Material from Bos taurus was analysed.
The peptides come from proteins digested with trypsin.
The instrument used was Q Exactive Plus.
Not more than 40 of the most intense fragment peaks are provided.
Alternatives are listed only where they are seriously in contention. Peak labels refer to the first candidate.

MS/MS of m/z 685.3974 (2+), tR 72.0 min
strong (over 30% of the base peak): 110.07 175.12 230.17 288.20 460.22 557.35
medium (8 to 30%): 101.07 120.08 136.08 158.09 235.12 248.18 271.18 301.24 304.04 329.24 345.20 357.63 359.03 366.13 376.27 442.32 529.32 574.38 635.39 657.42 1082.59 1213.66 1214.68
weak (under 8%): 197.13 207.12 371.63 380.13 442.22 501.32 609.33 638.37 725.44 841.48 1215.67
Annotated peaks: 288.20 = y2, 230.17 = whole tag, 175.12 = y1, 529.32 = b2, 1082.59 = b7, 158.09 = y1-17, 271.18 = y2-17, 501.32 = a2, 725.44 = b4, 841.48 = y7
Best match: [+229.1629]-AK[+100.0160]PVLEDLR (90%)
Molecular formula: C58[13C]4H105N14[15N]O19
Calculated mass: 1368.7816 Da
Precursor mass error: -1.0 ppm
Share of listed intensity explained: 41%
Bond coverage: 4 of 8
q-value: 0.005
Taxon: Bos taurus
Order not shown by the fragments: A1-K2, P3-V4, L5-D7